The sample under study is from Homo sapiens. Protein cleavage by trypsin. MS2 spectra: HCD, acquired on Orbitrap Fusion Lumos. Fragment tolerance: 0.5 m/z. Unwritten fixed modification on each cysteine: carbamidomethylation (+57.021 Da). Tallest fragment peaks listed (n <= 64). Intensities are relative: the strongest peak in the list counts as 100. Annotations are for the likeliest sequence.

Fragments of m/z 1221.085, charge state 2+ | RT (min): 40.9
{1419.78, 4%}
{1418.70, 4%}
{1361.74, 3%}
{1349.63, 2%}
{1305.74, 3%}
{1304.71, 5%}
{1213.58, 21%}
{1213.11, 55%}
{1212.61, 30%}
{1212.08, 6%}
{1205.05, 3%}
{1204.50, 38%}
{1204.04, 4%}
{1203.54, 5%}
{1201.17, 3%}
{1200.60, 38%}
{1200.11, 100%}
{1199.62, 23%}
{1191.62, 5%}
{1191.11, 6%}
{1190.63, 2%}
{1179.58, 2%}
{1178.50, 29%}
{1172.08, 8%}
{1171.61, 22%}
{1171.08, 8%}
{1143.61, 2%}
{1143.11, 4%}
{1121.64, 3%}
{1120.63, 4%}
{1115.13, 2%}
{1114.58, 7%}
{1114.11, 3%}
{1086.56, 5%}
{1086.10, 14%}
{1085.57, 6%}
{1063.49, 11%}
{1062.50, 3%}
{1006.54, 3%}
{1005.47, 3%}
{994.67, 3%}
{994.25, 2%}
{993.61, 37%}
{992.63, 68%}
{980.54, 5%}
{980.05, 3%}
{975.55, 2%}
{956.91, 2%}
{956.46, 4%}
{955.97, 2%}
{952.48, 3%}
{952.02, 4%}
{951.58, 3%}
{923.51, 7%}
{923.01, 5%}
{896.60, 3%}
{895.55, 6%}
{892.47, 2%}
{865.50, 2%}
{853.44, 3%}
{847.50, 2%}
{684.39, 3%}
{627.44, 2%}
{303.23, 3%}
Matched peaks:
- y2 +RK, 303.23
- y6, 627.44
- y7 +G, 684.39
- y10 +PGG, 895.55
- y11 +P, 992.63
- y12 +Q, 1120.63
- y14 +PS, 1304.71
- y15 +G, 1361.74
- y16 +G, 1418.70
- y22^2+, 923.01
- y23^2+ +G, 951.58
- y24^2+ +G, 980.05
- y27^2+ +PGG, 1085.57
- y28^2+ +G, 1114.11
- y30^2+ +GG, 1171.08
- y11-NH3, 975.55
- y13-NH3, 1190.63
- b15-H2O, 1005.47
- b16-H2O, 1062.50
- b16-NH3, 1063.49
- y10 isotope, 896.60
- y11 isotope, 993.61
- b15-H2O isotope, 1006.54
- y12 isotope, 1121.64
- y14 isotope, 1305.74
- y16 isotope, 1419.78
Rank 1: (+43.01)-GGGGPGGGGPGGGSAGGPSQPPGGGGPGIRK (65%)
Measured neutral mass: 2440.155 Da